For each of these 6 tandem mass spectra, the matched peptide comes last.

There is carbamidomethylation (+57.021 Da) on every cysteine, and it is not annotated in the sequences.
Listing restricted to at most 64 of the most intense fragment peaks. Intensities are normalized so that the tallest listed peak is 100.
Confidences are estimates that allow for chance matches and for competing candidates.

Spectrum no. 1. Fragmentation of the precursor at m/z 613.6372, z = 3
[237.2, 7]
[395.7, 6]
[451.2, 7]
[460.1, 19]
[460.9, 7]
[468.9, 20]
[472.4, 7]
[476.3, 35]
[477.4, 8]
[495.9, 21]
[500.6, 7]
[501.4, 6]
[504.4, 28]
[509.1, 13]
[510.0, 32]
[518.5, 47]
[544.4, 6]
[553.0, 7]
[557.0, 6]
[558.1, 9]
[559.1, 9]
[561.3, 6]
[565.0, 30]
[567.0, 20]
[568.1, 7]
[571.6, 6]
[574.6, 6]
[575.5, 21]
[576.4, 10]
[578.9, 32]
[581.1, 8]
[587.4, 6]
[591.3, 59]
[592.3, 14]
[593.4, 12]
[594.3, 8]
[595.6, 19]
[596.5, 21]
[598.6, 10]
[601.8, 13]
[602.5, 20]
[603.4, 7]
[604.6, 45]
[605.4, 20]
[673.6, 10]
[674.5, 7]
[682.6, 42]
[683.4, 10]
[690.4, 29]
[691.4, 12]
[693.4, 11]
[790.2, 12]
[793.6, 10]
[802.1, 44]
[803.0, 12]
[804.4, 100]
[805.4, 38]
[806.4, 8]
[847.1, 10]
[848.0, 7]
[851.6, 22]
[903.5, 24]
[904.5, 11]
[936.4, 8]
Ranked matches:
1. HVNKDVNEVNVDSQNK 99%
Backbone bonds with an ion: 10 of 15
Source protein: DJ-1/PfpI domain-containing protein (A0A8W8IQJ1)
Order taken from the database: N3-V6, N7-E8, S13-Q14
Ions assigned:
[237.2, 7] (b(2))
[395.7, 6] (none)
[451.2, 7] (none)
[460.1, 19] (none)
[460.9, 7] (none)
[468.9, 20] (b(8)++)
[472.4, 7] (none)
[476.3, 35] (y(4))
[477.4, 8] (y(4) iso1)
[495.9, 21] (none)
[500.6, 7] (none)
[501.4, 6] (none)
[504.4, 28] (none)
[509.1, 13] (none)
[510.0, 32] (none)
[518.5, 47] (b(9)++)
[544.4, 6] (none)
[553.0, 7] (none)
[557.0, 6] (none)
[558.1, 9] (none)
[559.1, 9] (none)
[561.3, 6] (none)
[565.0, 30] (y(10)-H2O++ or b(15)+++)
[567.0, 20] (none)
[568.1, 7] (none)
[571.6, 6] (none)
[574.6, 6] (none)
[575.5, 21] (b(10)++)
[576.4, 10] (none)
[578.9, 32] (none)
[581.1, 8] (none)
[587.4, 6] (none)
[591.3, 59] (y(5))
[592.3, 14] (y(5) iso1)
[593.4, 12] (none)
[594.3, 8] (none)
[595.6, 19] (none)
[596.5, 21] (none)
[598.6, 10] (none)
[601.8, 13] (none)
[602.5, 20] (none)
[603.4, 7] (none)
[604.6, 45] (none)
[605.4, 20] (none)
[673.6, 10] (none)
[674.5, 7] (none)
[682.6, 42] (b(12)++)
[683.4, 10] (none)
[690.4, 29] (y(6))
[691.4, 12] (y(6) iso1)
[693.4, 11] (b(6))
[790.2, 12] (b(14)++)
[793.6, 10] (none)
[802.1, 44] (y(14)++)
[803.0, 12] (none)
[804.4, 100] (y(7))
[805.4, 38] (y(7) iso1)
[806.4, 8] (none)
[847.1, 10] (b(15)++)
[848.0, 7] (none)
[851.6, 22] (y(15)++)
[903.5, 24] (y(8))
[904.5, 11] (y(8) iso1)
[936.4, 8] (b(8))

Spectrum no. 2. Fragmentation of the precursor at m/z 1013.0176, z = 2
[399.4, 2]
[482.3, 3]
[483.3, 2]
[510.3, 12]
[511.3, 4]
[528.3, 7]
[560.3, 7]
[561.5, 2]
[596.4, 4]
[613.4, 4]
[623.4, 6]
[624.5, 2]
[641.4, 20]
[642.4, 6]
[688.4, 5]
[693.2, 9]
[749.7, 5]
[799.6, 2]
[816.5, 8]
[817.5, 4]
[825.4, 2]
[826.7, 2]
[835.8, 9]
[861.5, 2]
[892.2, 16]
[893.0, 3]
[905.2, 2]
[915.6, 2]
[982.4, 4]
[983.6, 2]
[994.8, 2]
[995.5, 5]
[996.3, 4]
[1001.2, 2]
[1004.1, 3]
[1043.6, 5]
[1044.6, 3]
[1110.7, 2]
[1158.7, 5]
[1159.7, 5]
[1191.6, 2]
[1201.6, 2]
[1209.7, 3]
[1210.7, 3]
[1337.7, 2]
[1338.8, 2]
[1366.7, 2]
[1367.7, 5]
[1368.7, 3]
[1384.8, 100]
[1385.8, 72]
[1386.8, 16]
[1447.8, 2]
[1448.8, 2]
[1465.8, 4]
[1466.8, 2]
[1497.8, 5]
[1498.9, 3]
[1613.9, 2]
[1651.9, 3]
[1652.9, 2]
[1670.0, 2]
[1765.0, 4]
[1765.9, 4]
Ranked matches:
1. ELLGDIPEDQVQQWINK 99%
Backbone bonds with an ion: 10 of 16
Source protein: Eukaryotic translation initiation factor 3 subunit K (CGI_10006122, K1PVQ8)
Order taken from the database: E1-L2, G4-D5, P7-E8, W14-K17
Ions assigned:
[399.4, 2] (none)
[482.3, 3] (none)
[483.3, 2] (none)
[510.3, 12] (b(5)-H2O)
[511.3, 4] (none)
[528.3, 7] (b(5))
[560.3, 7] (y(4))
[561.5, 2] (y(4) iso1)
[596.4, 4] (none)
[613.4, 4] (a(6))
[623.4, 6] (b(6)-H2O)
[624.5, 2] (b(6)-H2O iso1)
[641.4, 20] (b(6))
[642.4, 6] (b(6) iso1)
[688.4, 5] (y(5))
[693.2, 9] (y(11)++)
[749.7, 5] (y(12)++)
[799.6, 2] (none)
[816.5, 8] (y(6))
[817.5, 4] (y(6) iso1)
[825.4, 2] (none)
[826.7, 2] (none)
[835.8, 9] (y(14)++)
[861.5, 2] (none)
[892.2, 16] (y(15)++)
[893.0, 3] (none)
[905.2, 2] (none)
[915.6, 2] (y(7))
[982.4, 4] (b(9))
[983.6, 2] (b(9) iso1)
[994.8, 2] (none)
[995.5, 5] (none)
[996.3, 4] (none)
[1001.2, 2] (none)
[1004.1, 3] (p-H2O++)
[1043.6, 5] (y(8))
[1044.6, 3] (y(8) iso1)
[1110.7, 2] (none)
[1158.7, 5] (y(9))
[1159.7, 5] (none)
[1191.6, 2] (b(11)-H2O)
[1201.6, 2] (none)
[1209.7, 3] (b(11))
[1210.7, 3] (b(11) iso1)
[1337.7, 2] (b(12))
[1338.8, 2] (b(12) iso1)
[1366.7, 2] (y(11)-H2O)
[1367.7, 5] (y(11)-NH3)
[1368.7, 3] (y(11)-NH3 iso1)
[1384.8, 100] (y(11))
[1385.8, 72] (y(11) iso1)
[1386.8, 16] (none)
[1447.8, 2] (b(13)-H2O)
[1448.8, 2] (none)
[1465.8, 4] (b(13))
[1466.8, 2] (b(13) iso1)
[1497.8, 5] (y(12))
[1498.9, 3] (y(12) iso1)
[1613.9, 2] (none)
[1651.9, 3] (none)
[1652.9, 2] (none)
[1670.0, 2] (none)
[1765.0, 4] (none)
[1765.9, 4] (none)

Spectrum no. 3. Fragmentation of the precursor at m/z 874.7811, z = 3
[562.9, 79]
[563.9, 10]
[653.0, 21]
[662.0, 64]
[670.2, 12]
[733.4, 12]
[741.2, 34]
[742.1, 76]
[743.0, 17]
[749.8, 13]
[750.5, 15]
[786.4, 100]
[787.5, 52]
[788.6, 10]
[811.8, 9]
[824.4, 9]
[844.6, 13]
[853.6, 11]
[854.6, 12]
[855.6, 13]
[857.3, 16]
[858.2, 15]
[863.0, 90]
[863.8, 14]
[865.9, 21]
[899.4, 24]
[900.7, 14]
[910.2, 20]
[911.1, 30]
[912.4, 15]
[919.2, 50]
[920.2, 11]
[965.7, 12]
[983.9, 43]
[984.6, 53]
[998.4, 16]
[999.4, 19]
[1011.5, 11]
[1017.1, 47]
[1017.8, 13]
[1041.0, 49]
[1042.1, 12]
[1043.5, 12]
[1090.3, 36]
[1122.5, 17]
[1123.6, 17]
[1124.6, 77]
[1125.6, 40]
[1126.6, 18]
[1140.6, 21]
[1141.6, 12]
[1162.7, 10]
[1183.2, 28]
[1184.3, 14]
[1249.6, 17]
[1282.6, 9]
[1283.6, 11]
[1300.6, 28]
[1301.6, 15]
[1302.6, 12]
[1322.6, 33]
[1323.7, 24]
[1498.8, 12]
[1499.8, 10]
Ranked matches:
1. EKPTQLGCLLCPTPQLPLSQGER 90%
Backbone bonds with an ion: 6 of 22
Order taken from the database: E1-K2, P3-L10, P12-T13, P14-Q15, P17-R23
Ions assigned:
[562.9, 79] (y(10)++)
[563.9, 10] (none)
[653.0, 21] (none)
[662.0, 64] (y(12)++)
[670.2, 12] (none)
[733.4, 12] (none)
[741.2, 34] (none)
[742.1, 76] (y(13)++)
[743.0, 17] (none)
[749.8, 13] (b(13)++)
[750.5, 15] (none)
[786.4, 100] (y(7))
[787.5, 52] (y(7) iso1)
[788.6, 10] (none)
[811.8, 9] (none)
[824.4, 9] (none)
[844.6, 13] (none)
[853.6, 11] (none)
[854.6, 12] (none)
[855.6, 13] (none)
[857.3, 16] (none)
[858.2, 15] (none)
[863.0, 90] (none)
[863.8, 14] (none)
[865.9, 21] (none)
[899.4, 24] (y(8))
[900.7, 14] (none)
[910.2, 20] (none)
[911.1, 30] (none)
[912.4, 15] (none)
[919.2, 50] (b(16)++)
[920.2, 11] (none)
[965.7, 12] (none)
[983.9, 43] (none)
[984.6, 53] (none)
[998.4, 16] (none)
[999.4, 19] (none)
[1011.5, 11] (none)
[1017.1, 47] (none)
[1017.8, 13] (none)
[1041.0, 49] (none)
[1042.1, 12] (none)
[1043.5, 12] (none)
[1090.3, 36] (none)
[1122.5, 17] (b(20)-H2O++ or b(10)-H2O)
[1123.6, 17] (none)
[1124.6, 77] (y(10))
[1125.6, 40] (y(10) iso1)
[1126.6, 18] (none)
[1140.6, 21] (b(10))
[1141.6, 12] (b(10) iso1)
[1162.7, 10] (none)
[1183.2, 28] (y(21)++)
[1184.3, 14] (none)
[1249.6, 17] (none)
[1282.6, 9] (b(11)-H2O)
[1283.6, 11] (none)
[1300.6, 28] (b(11))
[1301.6, 15] (b(11) iso1)
[1302.6, 12] (none)
[1322.6, 33] (y(12))
[1323.7, 24] (y(12) iso1)
[1498.8, 12] (b(13))
[1499.8, 10] (b(13) iso1)

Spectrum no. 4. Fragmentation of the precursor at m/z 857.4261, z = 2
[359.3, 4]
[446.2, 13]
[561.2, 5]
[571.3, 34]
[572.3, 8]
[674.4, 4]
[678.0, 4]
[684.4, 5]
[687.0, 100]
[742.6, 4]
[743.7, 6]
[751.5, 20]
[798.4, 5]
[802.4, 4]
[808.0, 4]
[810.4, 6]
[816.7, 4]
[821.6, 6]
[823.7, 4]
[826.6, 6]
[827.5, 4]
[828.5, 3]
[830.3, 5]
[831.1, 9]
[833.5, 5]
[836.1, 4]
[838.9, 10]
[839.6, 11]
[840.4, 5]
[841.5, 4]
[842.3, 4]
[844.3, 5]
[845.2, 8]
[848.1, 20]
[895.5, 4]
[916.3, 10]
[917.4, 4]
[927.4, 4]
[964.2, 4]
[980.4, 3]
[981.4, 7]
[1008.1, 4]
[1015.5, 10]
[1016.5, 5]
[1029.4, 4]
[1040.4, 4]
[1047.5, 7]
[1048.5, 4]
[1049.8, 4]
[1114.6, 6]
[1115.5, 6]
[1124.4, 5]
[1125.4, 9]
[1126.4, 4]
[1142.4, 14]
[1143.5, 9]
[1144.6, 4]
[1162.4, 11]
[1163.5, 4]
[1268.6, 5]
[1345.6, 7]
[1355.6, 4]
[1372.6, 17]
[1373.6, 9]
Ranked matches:
1. VLEPLDMNQLDSPSR 99%
Backbone bonds with an ion: 11 of 14
Order taken from the database: P4-L5, P13-R15
Ions assigned:
[359.3, 4] (y(3))
[446.2, 13] (y(4))
[561.2, 5] (y(5))
[571.3, 34] (none)
[572.3, 8] (none)
[674.4, 4] (y(6))
[678.0, 4] (none)
[684.4, 5] (none)
[687.0, 100] (y(12)++)
[742.6, 4] (none)
[743.7, 6] (none)
[751.5, 20] (y(13)++)
[798.4, 5] (b(7))
[802.4, 4] (y(7))
[808.0, 4] (y(14)++)
[810.4, 6] (none)
[816.7, 4] (none)
[821.6, 6] (none)
[823.7, 4] (none)
[826.6, 6] (none)
[827.5, 4] (none)
[828.5, 3] (none)
[830.3, 5] (none)
[831.1, 9] (none)
[833.5, 5] (none)
[836.1, 4] (none)
[838.9, 10] (none)
[839.6, 11] (none)
[840.4, 5] (none)
[841.5, 4] (none)
[842.3, 4] (none)
[844.3, 5] (none)
[845.2, 8] (none)
[848.1, 20] (none)
[895.5, 4] (none)
[916.3, 10] (y(8))
[917.4, 4] (y(8) iso1)
[927.4, 4] (none)
[964.2, 4] (none)
[980.4, 3] (none)
[981.4, 7] (none)
[1008.1, 4] (none)
[1015.5, 10] (none)
[1016.5, 5] (none)
[1029.4, 4] (y(9)-H2O)
[1040.4, 4] (b(9))
[1047.5, 7] (y(9))
[1048.5, 4] (y(9) iso1)
[1049.8, 4] (none)
[1114.6, 6] (none)
[1115.5, 6] (none)
[1124.4, 5] (none)
[1125.4, 9] (none)
[1126.4, 4] (none)
[1142.4, 14] (none)
[1143.5, 9] (none)
[1144.6, 4] (none)
[1162.4, 11] (y(10))
[1163.5, 4] (y(10) iso1)
[1268.6, 5] (b(11))
[1345.6, 7] (none)
[1355.6, 4] (none)
[1372.6, 17] (y(12))
[1373.6, 9] (y(12) iso1)

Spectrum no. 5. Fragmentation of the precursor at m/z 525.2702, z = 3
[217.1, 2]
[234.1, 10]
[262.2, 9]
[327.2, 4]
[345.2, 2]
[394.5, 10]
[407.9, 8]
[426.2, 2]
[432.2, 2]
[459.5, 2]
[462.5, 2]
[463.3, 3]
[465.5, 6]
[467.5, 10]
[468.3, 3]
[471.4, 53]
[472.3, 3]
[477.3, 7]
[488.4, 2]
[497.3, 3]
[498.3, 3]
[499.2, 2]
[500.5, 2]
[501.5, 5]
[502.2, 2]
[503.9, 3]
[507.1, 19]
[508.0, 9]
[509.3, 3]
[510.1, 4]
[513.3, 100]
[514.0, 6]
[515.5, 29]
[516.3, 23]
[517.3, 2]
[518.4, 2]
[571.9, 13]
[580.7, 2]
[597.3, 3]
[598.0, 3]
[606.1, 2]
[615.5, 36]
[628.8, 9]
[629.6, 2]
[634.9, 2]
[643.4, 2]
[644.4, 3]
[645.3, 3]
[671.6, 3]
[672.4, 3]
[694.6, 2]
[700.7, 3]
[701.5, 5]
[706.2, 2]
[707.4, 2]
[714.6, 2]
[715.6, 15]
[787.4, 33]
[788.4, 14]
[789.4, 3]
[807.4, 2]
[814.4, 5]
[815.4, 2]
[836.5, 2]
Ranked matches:
1. GSSLSTVQPYHELR 99%
Backbone bonds with an ion: 4 of 13
Order taken from the database: G1-S2, S3-L4, T6-Q8, P9-R14
Ions assigned:
[217.1, 2] (none)
[234.1, 10] (none)
[262.2, 9] (none)
[327.2, 4] (b(4)-H2O)
[345.2, 2] (b(4))
[394.5, 10] (none)
[407.9, 8] (y(6)++)
[426.2, 2] (none)
[432.2, 2] (none)
[459.5, 2] (none)
[462.5, 2] (none)
[463.3, 3] (none)
[465.5, 6] (none)
[467.5, 10] (none)
[468.3, 3] (none)
[471.4, 53] (y(7)++ or y(12)-H2O+++)
[472.3, 3] (none)
[477.3, 7] (none)
[488.4, 2] (none)
[497.3, 3] (none)
[498.3, 3] (none)
[499.2, 2] (none)
[500.5, 2] (none)
[501.5, 5] (none)
[502.2, 2] (none)
[503.9, 3] (none)
[507.1, 19] (none)
[508.0, 9] (none)
[509.3, 3] (none)
[510.1, 4] (none)
[513.3, 100] (none)
[514.0, 6] (none)
[515.5, 29] (none)
[516.3, 23] (none)
[517.3, 2] (none)
[518.4, 2] (none)
[571.9, 13] (y(9)++)
[580.7, 2] (none)
[597.3, 3] (none)
[598.0, 3] (none)
[606.1, 2] (none)
[615.5, 36] (y(10)++)
[628.8, 9] (none)
[629.6, 2] (none)
[634.9, 2] (none)
[643.4, 2] (none)
[644.4, 3] (none)
[645.3, 3] (none)
[671.6, 3] (none)
[672.4, 3] (none)
[694.6, 2] (none)
[700.7, 3] (none)
[701.5, 5] (none)
[706.2, 2] (none)
[707.4, 2] (none)
[714.6, 2] (none)
[715.6, 15] (y(12)++)
[787.4, 33] (none)
[788.4, 14] (none)
[789.4, 3] (none)
[807.4, 2] (none)
[814.4, 5] (y(6))
[815.4, 2] (y(6) iso1)
[836.5, 2] (none)

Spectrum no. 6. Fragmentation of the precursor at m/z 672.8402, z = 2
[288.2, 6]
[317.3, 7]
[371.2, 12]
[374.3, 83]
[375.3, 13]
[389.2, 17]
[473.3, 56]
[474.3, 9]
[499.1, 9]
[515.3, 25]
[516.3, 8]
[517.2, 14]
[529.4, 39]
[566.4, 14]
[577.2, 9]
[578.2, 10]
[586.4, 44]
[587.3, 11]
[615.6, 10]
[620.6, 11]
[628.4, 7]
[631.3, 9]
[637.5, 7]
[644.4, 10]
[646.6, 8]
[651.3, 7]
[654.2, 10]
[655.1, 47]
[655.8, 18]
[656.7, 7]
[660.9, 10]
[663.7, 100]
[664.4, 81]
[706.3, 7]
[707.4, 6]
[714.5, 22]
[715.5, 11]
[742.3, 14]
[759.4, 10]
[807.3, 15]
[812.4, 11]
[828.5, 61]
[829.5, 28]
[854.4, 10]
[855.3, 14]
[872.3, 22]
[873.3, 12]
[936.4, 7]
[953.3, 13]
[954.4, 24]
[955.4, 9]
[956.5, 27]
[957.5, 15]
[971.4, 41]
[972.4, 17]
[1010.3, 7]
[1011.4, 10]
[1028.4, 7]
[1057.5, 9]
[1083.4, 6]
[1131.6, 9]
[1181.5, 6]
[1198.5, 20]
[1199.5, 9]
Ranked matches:
1. DGDTQNQIVGGLK 99%
Backbone bonds with an ion: 10 of 12
Order taken from the database: G2-D3, G11-L12
Ions assigned:
[288.2, 6] (b(3))
[317.3, 7] (y(3))
[371.2, 12] (b(4)-H2O)
[374.3, 83] (y(4))
[375.3, 13] (y(4) iso1)
[389.2, 17] (b(4))
[473.3, 56] (y(5))
[474.3, 9] (y(5) iso1)
[499.1, 9] (b(5)-H2O)
[515.3, 25] (none)
[516.3, 8] (none)
[517.2, 14] (b(5))
[529.4, 39] (y(10)++)
[566.4, 14] (none)
[577.2, 9] (none)
[578.2, 10] (none)
[586.4, 44] (y(6))
[587.3, 11] (y(6) iso1)
[615.6, 10] (y(12)++)
[620.6, 11] (none)
[628.4, 7] (none)
[631.3, 9] (b(6))
[637.5, 7] (none)
[644.4, 10] (none)
[646.6, 8] (none)
[651.3, 7] (none)
[654.2, 10] (none)
[655.1, 47] (none)
[655.8, 18] (none)
[656.7, 7] (none)
[660.9, 10] (none)
[663.7, 100] (p-H2O++)
[664.4, 81] (none)
[706.3, 7] (none)
[707.4, 6] (none)
[714.5, 22] (y(7))
[715.5, 11] (y(7) iso1)
[742.3, 14] (b(7)-NH3)
[759.4, 10] (b(7))
[807.3, 15] (none)
[812.4, 11] (none)
[828.5, 61] (y(8))
[829.5, 28] (y(8) iso1)
[854.4, 10] (b(8)-H2O)
[855.3, 14] (b(8)-NH3)
[872.3, 22] (b(8))
[873.3, 12] (b(8) iso1)
[936.4, 7] (none)
[953.3, 13] (none)
[954.4, 24] (b(9)-NH3)
[955.4, 9] (b(9)-NH3 iso1)
[956.5, 27] (y(9))
[957.5, 15] (y(9) iso1)
[971.4, 41] (b(9))
[972.4, 17] (b(9) iso1)
[1010.3, 7] (b(10)-H2O)
[1011.4, 10] (b(10)-NH3)
[1028.4, 7] (b(10))
[1057.5, 9] (y(10))
[1083.4, 6] (none)
[1131.6, 9] (none)
[1181.5, 6] (b(12)-NH3)
[1198.5, 20] (b(12))
[1199.5, 9] (b(12) iso1)

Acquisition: Organism of origin: Magallana gigas. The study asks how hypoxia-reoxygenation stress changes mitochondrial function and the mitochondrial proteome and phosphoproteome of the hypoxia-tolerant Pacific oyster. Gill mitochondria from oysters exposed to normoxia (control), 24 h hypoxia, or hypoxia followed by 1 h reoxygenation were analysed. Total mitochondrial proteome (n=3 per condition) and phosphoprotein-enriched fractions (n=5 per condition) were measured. The peptides come from proteins digested with trypsin. Fragments were measured at unit resolution, so match them within 0.5 m/z.